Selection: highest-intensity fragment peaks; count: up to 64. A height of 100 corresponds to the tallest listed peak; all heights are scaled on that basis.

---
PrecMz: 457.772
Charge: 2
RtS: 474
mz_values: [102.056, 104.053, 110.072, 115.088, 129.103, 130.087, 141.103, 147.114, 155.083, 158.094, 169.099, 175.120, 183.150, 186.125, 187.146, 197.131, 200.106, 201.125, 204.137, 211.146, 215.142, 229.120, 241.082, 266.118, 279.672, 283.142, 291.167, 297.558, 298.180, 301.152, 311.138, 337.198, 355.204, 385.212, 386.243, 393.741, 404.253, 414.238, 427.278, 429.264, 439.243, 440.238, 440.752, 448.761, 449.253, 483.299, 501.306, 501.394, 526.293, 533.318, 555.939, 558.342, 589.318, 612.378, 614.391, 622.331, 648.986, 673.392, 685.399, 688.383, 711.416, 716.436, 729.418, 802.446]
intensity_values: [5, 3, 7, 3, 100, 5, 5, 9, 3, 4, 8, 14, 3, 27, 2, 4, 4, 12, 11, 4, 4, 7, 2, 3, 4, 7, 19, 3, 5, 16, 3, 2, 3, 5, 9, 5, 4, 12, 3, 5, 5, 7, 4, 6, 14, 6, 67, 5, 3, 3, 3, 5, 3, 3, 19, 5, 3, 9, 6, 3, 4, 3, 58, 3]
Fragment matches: 147.114 (y1 +K), 204.137 (y2 +G), 291.167 (y3 +S), 404.253 (y4 +L), 501.306 (y5 +P), 614.391 (y6 +L), 729.418 (y7 +D), 429.264 (y8++ +K), 186.125 (b2 +GK), 301.152 (b3 +D), 414.238 (b4 +L), 711.416 (b7 +PLS), 129.103 (y1-H2O), 130.087 (y1-NH3), 386.243 (y4-H2O), 483.299 (y5-H2O), 169.099 (b2-NH3), 283.142 (b3-H2O), 449.253 (p-NH3++), 183.150 (internal LP-CO), 201.125 (internal LS), 211.146 (internal LP), 229.120 (internal DL), 298.180 (internal PLS)
Possible peptides:
* GKDLPLSGK: 0.99
Modified residues: none; Elemental formula: C40H71N11O13; Intensity explained: 72%; Backbone bonds with an ion: 8 of 8; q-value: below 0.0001; From protein: NAD(P)H:quinone oxidoreductase (DEACI_0812, A0A8S0W9Q2); Residues: 99-107; Species: Acididesulfobacillus acetoxydans

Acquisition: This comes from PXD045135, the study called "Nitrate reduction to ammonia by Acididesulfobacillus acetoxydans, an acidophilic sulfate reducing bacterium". Sampled organism(s): Acididesulfobacillus acetoxydans. The sample: strain: DSM 29876; material: cells; medium: anoxic basal medium with glycerol and yeast extract; time: mid-exponential phase; treatment: nitrate as electron acceptor (20 mM nitrate). The protease used was trypsin. Spectra from Orbitrap Exploris 480, fragmentation method HCD.